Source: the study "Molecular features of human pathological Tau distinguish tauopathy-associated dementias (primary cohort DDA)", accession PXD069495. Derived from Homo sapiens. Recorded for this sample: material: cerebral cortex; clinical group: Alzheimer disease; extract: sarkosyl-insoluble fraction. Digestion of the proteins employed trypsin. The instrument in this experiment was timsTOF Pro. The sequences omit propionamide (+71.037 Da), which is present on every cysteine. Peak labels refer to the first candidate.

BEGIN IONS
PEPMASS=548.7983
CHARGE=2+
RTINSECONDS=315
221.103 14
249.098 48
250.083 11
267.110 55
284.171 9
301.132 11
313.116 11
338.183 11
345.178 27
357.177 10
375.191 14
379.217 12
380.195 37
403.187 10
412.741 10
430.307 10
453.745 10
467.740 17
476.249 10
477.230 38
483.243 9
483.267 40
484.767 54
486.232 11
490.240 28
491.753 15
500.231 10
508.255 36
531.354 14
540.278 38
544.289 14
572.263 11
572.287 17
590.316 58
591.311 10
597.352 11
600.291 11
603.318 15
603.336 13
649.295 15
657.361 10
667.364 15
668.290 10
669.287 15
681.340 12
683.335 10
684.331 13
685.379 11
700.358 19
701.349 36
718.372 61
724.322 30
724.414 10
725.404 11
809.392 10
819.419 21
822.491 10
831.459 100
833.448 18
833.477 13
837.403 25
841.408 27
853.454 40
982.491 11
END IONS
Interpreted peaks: 375.19 [a4] | 403.19 [b4] | 430.31 [y4] | 484.77 [y8^2] | 531.35 [y5] | 649.30 [b6-H2O] | 724.32 [b7] | 837.40 [b8]
Leading candidate: GAHHYTGLLK (99%)
Share of listed intensity explained: 13%
Protein match: Huntingtin (HTT, P42858)
Location: 893-902
Taxon: Homo sapiens
Likely interfering peptide: EHIQLNESK (2+, m/z 549.28): 267.11 [b2] | 380.20 [b3] | 508.26 [b4] | 590.32 [y5] | 831.46 [y7]